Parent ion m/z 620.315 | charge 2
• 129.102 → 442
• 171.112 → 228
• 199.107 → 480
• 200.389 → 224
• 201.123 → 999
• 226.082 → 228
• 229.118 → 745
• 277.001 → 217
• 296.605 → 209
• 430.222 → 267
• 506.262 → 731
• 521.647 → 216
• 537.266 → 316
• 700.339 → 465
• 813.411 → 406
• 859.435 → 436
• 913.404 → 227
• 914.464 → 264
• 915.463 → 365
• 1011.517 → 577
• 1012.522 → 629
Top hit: VEPTIYEFNK 99%
Molecular formula: C58H86N12O18
Intensity explained: 72%
Source protein: Acetyl-CoA synthase subunit gamma (CPZ25_018695, A0A4V1GMH0)
Protein's organism: Eubacterium maltosivorans
Ion assignments: 537.266 (y4), 700.339 (y5), 813.411 (y6), 914.464 (y7), 1011.517 (y8), 506.262 (y8^2), 229.118 (b2), 129.102 (y1-18), 201.123 (a2), 171.112 (PT-28 internal), 199.107 (PT internal), 1012.522 (y8+i)

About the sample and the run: Sample from Eubacterium maltosivorans. Experimental condition: material: cells; medium: basal medium with 2.5 g/L peptone and 2.5 g/L yeast extract; time: late exponential phase. Digest: trypsin. The instrument in this experiment was Orbitrap Exploris 480; ions were fragmented by HCD.